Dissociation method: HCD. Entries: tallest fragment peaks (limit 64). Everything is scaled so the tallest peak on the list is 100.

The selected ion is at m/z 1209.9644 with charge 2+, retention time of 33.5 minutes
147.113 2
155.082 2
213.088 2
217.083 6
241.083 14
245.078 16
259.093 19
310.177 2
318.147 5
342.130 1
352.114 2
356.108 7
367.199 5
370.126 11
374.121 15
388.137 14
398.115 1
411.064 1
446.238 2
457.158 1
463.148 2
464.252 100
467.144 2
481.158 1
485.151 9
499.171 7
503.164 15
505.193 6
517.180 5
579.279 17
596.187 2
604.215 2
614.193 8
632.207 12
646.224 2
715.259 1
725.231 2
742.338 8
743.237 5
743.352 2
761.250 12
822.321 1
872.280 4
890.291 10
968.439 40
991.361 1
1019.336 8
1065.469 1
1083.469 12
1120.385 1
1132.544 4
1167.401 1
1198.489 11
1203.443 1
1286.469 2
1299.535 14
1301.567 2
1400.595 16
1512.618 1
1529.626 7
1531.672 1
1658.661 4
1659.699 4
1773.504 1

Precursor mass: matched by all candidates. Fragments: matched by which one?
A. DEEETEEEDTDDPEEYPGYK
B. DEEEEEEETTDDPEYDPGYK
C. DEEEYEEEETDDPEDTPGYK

Candidate B, DEEEEEEETTDDPEYDPGYK. Number of matched b and y ions: 8 for A, 21 for B and 7 for C.

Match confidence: 99%
Ions assigned: y1 147.11, int PG 155.08, int DP 213.09, a2 217.08, int EE-H2O 241.08, b2 245.08, int EE 259.09, y2 310.18, int PGY 318.15, int DPE 342.13, b3-H2O 356.11, y3 367.20, int EEE-H2O 370.13, b3 374.12, int EEE 388.14, y4-H2O 446.24, int DDPE 457.16, y4 464.25, b4-H2O 485.15, b4 503.16, int DPEY 505.19, int EEEE 517.18, y5 579.28, a5 604.22, b5-H2O 614.19, b5 632.21, y6 742.34, b6-H2O 743.24, b6 761.25, b7-H2O 872.28, b7 890.29, y8 968.44, b8 1019.34, y9 1083.47, b9 1120.39, y10 1198.49, y11 1299.54, y12 1400.60, y13-NH3 1512.62, y13 1529.63, y14 1658.66